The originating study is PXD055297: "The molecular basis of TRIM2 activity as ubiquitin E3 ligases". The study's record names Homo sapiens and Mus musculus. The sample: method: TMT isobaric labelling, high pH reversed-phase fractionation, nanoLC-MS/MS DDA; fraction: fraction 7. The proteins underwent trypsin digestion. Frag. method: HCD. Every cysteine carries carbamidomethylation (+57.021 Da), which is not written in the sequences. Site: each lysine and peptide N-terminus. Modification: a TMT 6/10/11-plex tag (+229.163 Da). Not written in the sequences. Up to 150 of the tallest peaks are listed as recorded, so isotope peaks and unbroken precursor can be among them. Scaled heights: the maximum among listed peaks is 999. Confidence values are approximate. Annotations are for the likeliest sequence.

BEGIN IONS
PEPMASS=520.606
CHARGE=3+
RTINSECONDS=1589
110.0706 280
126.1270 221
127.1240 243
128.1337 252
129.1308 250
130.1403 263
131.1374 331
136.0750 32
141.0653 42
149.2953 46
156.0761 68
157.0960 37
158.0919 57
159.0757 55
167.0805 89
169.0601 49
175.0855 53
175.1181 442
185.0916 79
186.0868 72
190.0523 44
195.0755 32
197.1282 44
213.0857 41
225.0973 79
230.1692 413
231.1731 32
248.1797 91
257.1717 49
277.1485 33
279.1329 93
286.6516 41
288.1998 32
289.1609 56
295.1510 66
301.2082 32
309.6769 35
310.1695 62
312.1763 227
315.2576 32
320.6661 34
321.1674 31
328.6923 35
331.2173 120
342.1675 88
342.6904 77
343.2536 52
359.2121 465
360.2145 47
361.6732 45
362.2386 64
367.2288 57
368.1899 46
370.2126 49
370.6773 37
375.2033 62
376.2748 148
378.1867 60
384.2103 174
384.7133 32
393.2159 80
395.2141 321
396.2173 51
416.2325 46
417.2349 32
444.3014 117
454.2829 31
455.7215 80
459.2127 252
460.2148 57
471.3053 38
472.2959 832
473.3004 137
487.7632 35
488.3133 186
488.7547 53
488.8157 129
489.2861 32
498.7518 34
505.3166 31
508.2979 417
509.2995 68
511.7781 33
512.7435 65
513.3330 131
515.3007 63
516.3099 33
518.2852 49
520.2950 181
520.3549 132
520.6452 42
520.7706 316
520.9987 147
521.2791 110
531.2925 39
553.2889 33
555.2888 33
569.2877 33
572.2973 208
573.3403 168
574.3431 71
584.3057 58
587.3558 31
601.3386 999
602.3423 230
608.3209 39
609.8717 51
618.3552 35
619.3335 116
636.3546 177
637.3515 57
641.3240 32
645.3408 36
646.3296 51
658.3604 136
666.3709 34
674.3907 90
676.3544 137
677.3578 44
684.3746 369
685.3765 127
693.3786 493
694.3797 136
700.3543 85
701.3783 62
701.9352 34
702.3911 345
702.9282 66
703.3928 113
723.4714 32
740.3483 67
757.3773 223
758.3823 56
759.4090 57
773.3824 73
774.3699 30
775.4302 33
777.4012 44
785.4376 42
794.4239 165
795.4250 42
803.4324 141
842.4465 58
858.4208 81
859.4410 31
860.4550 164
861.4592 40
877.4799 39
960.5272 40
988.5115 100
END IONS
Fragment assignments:
175.1181	y1+
312.1763	y2+
459.2127	y3+
572.2973	y4+
286.6516	y4++
700.3543	y5+
757.3773	y6+
858.4208	y7+
359.2121	b1+
472.2959	b2+
601.3386	b3+
702.3911	b4+
803.4324	b5+
860.4550	b6+
988.5115	b7+
158.0919	y1-NH3+
295.1510	y2-NH3+
395.2141	y3-CH4SO+
508.2979	y4-CH4SO+
636.3546	y5-CH4SO+
342.1675	y5-NH3++
693.3786	y6-CH4SO+
740.3483	y6-NH3+
370.6773	y6-NH3++
794.4239	y7-CH4SO+
454.2829	b2-H2O+
684.3746	b4-H2O+
842.4465	b6-H2O+
331.2173	a1+
444.3014	a2+
573.3403	a3+
674.3907	a4+
141.0653	internal TG-H2O
159.0757	internal TG
186.0868	internal GQ
110.0706	Imm-H
230.1692	intact tag
126.1270	reporter ion
127.1240	reporter ion
128.1337	reporter ion
129.1308	reporter ion
130.1403	reporter ion
131.1374	reporter ion
231.1731	intact tag isotope
360.2145	b1+ isotope
396.2173	y3-CH4SO+ isotope
460.2148	y3+ isotope
473.3004	b2+ isotope
509.2995	y4-CH4SO+ isotope
574.3431	a3+ isotope
602.3423	b3+ isotope
685.3765	b4-H2O+ isotope
694.3797	y6-CH4SO+ isotope
703.3928	b4+ isotope
758.3823	y6+ isotope
795.4250	y7-CH4SO+ isotope
861.4592	b6+ isotope
Possible peptides:
  ELETTGQIM[+15.9949]HR | tentative
  EIETTGQIM[+15.9949]HR | tentative